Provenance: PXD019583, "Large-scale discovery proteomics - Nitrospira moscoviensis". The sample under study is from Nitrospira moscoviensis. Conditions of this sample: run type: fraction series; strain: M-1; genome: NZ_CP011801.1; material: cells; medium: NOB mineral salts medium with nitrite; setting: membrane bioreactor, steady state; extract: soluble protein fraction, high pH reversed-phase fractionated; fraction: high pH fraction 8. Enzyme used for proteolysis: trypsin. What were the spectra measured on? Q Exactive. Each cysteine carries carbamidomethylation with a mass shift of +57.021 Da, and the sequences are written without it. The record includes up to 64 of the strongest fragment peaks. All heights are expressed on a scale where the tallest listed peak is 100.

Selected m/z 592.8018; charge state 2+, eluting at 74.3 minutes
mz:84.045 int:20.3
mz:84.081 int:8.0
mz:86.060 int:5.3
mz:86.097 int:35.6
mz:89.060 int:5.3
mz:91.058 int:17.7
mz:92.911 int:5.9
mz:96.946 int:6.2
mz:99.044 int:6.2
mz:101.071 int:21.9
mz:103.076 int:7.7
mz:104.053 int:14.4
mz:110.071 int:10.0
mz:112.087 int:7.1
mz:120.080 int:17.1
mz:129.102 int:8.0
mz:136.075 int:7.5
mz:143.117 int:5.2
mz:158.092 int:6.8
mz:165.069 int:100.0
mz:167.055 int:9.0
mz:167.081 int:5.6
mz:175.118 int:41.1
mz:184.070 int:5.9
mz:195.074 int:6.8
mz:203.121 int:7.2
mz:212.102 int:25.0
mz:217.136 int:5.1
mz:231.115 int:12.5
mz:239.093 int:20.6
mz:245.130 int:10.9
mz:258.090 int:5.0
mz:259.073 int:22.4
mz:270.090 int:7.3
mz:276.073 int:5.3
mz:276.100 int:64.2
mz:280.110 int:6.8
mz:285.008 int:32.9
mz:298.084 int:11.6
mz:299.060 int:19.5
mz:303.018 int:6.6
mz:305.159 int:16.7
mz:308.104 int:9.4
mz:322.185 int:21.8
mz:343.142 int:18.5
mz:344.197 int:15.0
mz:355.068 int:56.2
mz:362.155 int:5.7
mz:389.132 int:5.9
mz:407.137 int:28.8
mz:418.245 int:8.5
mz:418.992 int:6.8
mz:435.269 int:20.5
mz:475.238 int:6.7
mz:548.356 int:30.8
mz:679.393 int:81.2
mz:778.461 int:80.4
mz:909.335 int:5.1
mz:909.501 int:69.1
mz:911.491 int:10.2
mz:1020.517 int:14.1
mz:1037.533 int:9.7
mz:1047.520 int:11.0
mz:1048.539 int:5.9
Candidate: M(ox)QMVMLIFR
Confidence in the match: 0.99
Modified residues: oxidation on M1 | Formula: C52H89N13O12S3 | Backbone bonds with an ion: 7 of 8 | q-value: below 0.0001 | Protein: Nitrogen regulatory protein P-II (NITMOv2_3722, A0A0K2GGY9) | Order not shown by the fragments: M1-Q2
Assigned peaks: 84.045 -> immonium Q-NH3 | 86.097 -> immonium L/I | 101.071 -> immonium Q | 104.053 -> immonium M | 112.087 -> immonium R-NH3 | 120.080 -> immonium F | 158.092 -> y1-NH3+ | 175.118 -> y1+ | 203.121 -> internal-MV-CO | 212.102 -> b2-CH4SO+ | 217.136 -> internal-ML-CO | 231.115 -> internal-MV | 245.130 -> internal-ML | 258.090 -> b2-H2O+ | 259.073 -> b2-NH3+ | 276.100 -> b2+ | 305.159 -> y2-NH3+ | 322.185 -> y2+ | 343.142 -> b3-CH4SO+ | 344.197 -> internal-VML | 362.155 -> internal-MVM | 389.132 -> b3-H2O+ | 407.137 -> b3+ | 418.245 -> y3-NH3+ | 435.269 -> y3+ | 475.238 -> internal-MVML | 548.356 -> y4+ | 679.393 -> y5+ | 778.461 -> y6+ | 909.501 -> y7+